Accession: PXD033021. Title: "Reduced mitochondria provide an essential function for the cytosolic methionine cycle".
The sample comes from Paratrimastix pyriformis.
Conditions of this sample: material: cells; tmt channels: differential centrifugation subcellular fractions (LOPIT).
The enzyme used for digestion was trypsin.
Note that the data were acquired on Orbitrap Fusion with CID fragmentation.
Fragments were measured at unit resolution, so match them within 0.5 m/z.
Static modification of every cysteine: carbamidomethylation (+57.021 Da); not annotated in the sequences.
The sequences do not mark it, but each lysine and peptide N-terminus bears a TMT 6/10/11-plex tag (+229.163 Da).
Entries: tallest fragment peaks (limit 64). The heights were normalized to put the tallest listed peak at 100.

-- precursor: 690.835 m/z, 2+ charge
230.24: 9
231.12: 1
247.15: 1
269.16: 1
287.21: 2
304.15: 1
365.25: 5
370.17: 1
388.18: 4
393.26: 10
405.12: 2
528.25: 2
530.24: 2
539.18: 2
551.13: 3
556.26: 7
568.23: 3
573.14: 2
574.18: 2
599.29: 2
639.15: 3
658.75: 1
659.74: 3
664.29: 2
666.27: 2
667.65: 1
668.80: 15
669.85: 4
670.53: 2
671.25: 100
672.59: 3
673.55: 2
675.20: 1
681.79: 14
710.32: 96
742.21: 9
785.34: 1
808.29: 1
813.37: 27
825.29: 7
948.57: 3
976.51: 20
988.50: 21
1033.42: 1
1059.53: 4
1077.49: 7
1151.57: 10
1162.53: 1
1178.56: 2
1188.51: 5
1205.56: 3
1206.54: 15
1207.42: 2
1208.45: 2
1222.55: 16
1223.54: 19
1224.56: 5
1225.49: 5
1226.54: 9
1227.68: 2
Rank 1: YYDAAYTER
Certainty: 99%
Other candidates: n/a
Mods: only the fixed ones
Molecular formula: C60[13C]4H90N13[15N]O20
Calculated monoisotopic mass: 1379.6560 Da
Intensity explained: 73%
Bond coverage: 8 of 8
Taxon: Paratrimastix pyriformis
Stretches of unproven order: none
What each peak is:
a1 365.25
y3-17 388.18
b1 393.26
a2 528.25
y4-17 551.13
b2 556.26
y4 568.23
y5 639.15
b3 671.25
precursor-18^2+ 681.79
y6 710.32
b4 742.21
b5 813.37
y7 825.29
a6 948.57
b6 976.51
y8 988.50
b7-18 1059.53
b7 1077.49
a8 1178.56
b8-18 1188.51
b8 1206.54
b8 isotope 1207.42